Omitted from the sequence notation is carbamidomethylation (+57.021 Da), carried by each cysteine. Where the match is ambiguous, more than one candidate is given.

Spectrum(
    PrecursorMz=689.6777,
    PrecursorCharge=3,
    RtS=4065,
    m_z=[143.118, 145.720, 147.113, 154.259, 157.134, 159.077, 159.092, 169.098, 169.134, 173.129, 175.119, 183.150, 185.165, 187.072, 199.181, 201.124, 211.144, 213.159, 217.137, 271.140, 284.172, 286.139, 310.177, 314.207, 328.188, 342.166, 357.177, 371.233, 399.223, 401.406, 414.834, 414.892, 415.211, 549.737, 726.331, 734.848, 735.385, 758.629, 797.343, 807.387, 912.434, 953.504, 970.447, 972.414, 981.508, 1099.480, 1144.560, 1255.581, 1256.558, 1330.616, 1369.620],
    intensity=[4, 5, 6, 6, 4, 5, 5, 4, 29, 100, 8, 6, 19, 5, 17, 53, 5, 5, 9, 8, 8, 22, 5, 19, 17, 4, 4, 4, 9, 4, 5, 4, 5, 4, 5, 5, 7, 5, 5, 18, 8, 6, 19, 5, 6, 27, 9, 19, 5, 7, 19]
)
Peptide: TVLVDAVNGVEYSASFMHK - 99%
Mods: none
Chemical formula: C92H143N23O29S
Mass error: -1.5 ppm
Bond coverage: 11 of 18
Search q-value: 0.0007
Species: Drosophila melanogaster
Identified fragments:
- y1, 147.113
- internal SA, 159.077
- a2, 173.129
- internal VL-CO, 185.165
- internal DA, 187.072
- b2, 201.124
- internal VL, 213.159
- internal VNG, 271.140
- y2, 284.172
- internal VDA, 286.139
- b3, 314.207
- internal LVD, 328.188
- internal LVDA, 399.223
- y3, 415.211
- y13-NH3(2+), 726.331
- y13(2+), 734.848
- y7, 807.387
- y8, 970.447
- y9, 1099.480
- y11, 1255.581
- y12, 1369.620

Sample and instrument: The sample was obtained from Drosophila melanogaster. Sample conditions: material: flight muscle. Digestion: trypsin. Mass spectrometer Q Exactive HF, fragmentation HCD.